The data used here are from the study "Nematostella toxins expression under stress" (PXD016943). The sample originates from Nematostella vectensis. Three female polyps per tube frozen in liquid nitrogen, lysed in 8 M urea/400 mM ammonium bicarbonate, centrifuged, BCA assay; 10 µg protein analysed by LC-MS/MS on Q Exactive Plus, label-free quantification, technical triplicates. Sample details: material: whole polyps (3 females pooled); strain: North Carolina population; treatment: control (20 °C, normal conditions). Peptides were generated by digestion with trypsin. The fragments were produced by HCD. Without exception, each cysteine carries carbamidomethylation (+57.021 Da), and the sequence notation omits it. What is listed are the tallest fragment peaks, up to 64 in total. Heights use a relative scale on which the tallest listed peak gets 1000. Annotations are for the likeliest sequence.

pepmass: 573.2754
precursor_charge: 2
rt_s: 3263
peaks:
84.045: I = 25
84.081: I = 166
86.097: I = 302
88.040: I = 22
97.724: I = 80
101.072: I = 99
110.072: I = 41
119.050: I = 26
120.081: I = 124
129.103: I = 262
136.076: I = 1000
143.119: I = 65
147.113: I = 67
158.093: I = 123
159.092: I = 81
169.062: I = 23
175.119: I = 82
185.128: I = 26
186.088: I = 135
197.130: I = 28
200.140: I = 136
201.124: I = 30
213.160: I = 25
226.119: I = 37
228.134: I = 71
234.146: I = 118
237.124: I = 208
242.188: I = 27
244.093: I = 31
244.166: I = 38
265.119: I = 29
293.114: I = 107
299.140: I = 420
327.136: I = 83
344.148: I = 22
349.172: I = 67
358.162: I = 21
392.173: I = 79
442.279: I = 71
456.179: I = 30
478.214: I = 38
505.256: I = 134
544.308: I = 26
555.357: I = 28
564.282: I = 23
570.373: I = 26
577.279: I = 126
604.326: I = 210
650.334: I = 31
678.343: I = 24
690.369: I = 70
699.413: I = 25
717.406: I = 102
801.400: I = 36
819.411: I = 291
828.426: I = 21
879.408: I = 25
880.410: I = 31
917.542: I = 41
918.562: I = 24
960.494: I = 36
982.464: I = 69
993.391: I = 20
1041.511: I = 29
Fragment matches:
- 147.113: y1
- 234.146: y2
- 349.172: y3
- 478.214: y4
- 577.279: y5
- 690.369: y6
- 819.411: y7
- 982.464: y8
- 327.136: b2
- 456.179: b3
- 129.103: y1-H2O
- 801.400: y7-H2O
- 299.140: a2
- 213.160: internal IV
- 265.119: internal YE-CO
- 293.114: internal YE
- 344.148: internal VED
- 84.045: Imm-E-H2O
- 84.081: Imm-K-NH3
- 86.097: Imm-L/I
- 88.040: Imm-D
- 136.076: Imm-Y
Call: YYEIVEDSK
Confidence: 99%
Other candidates: nothing close
Elemental formula: C52H76N10O19
Monoisotopic mass: 1144.5288 Da
Precursor mass error: +6.5 ppm
Explained intensity: 57%
Protein: 14-3-3 domain-containing protein (NEMVEDRAFT_v1g184113, A7S0E0)
Protein's organism: Nematostella vectensis
Measured neutral mass: 1144.536 Da
Cleavage: one end was not made by the enzyme
Order taken from the database: none